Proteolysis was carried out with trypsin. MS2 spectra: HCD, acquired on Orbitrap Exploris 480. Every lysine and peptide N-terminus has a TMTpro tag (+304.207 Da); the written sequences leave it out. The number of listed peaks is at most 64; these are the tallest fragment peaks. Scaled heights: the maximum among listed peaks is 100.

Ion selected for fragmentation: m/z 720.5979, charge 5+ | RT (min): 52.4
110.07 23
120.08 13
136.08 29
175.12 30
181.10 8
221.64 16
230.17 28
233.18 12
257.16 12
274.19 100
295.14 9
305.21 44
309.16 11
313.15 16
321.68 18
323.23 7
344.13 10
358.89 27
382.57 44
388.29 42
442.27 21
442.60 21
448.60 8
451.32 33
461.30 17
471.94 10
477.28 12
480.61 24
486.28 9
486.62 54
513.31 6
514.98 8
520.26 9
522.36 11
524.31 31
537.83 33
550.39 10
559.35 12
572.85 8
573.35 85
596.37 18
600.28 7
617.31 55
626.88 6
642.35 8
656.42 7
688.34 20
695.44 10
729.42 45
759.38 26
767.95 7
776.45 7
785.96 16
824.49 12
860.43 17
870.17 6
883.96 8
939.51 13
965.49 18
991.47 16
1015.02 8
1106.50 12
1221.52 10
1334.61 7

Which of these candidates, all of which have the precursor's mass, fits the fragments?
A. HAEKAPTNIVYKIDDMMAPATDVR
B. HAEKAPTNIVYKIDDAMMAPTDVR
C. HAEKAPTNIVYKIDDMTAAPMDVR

C, that is, HAEKAPTNIVYKIDDMTAAPMDVR. b and y ions matched to peaks: 26 for A, 25 for B and 31 for C.

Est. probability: 99%
Explained peaks:
y1	175.12
y2	274.19
y4	520.26
y5	617.31
y5^2	309.16
y6	688.34
y7	759.38
y8	860.43
y9	991.47
y10	1106.50
y11	1221.52
y12	1334.61
y13^2	883.96
y14^2	965.49
y15^2	1015.02
b1	442.27
b1^2	221.64
b2	513.31
b2^2	257.16
b3	642.35
b3^2	321.68
b4^2	537.83
b4^3	358.89
b5^2	573.35
b5^3	382.57
b7^3	448.60
b8^2	729.42
b8^3	486.62
b9^2	785.96
b9^3	524.31
b15^3	870.17
y5-NH3	600.28
internal-PTN-H2O	295.14
internal-PTN	313.15
internal-PMD	344.13
internal-YK	596.37
internal-VYK	695.44
internal-KIDD	776.45
internal-YKID	824.49
Imm-H	110.07
Imm-Y	136.08
cleaved tag	305.21